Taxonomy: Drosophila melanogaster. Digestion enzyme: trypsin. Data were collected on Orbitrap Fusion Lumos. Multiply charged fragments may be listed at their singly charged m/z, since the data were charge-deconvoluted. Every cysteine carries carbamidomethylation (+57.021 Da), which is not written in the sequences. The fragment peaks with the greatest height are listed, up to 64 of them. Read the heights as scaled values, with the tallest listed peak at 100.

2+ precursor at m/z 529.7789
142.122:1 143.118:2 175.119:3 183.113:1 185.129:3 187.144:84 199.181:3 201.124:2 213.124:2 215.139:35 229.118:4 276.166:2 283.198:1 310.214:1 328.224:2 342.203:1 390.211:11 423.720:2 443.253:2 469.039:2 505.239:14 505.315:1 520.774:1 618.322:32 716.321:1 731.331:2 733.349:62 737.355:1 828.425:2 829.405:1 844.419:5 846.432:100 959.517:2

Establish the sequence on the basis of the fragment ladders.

Precursor neutral mass is 1057.543 Da (m/z 529.7789, charge state 2+).

y ions, from the C-terminus, starting at water plus a proton (19.018):
y1 175.119: +156.101 = R
y2 276.166: +101.047 = T
y3 390.211: +114.045 = N
y4 505.239: +115.028 = D
y5 618.322: +113.083 = L/I
Beyond the last y ion, up to the whole peptide (MH+): 440.23 = a gap that this step does not resolve

Sequence with mass gaps: [440.23 Da]LDNTR. L is written for L/I.

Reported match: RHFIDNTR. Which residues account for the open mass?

The gap of 440.23 is RHF, calculated 440.228.
The peptide's calculated mass is 1057.542 Da.

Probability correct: 0.98
Peak annotations:
175.119 y1
276.166 y2
390.211 y3
505.239 y4
520.774 precursor-H2O 2+
618.322 y5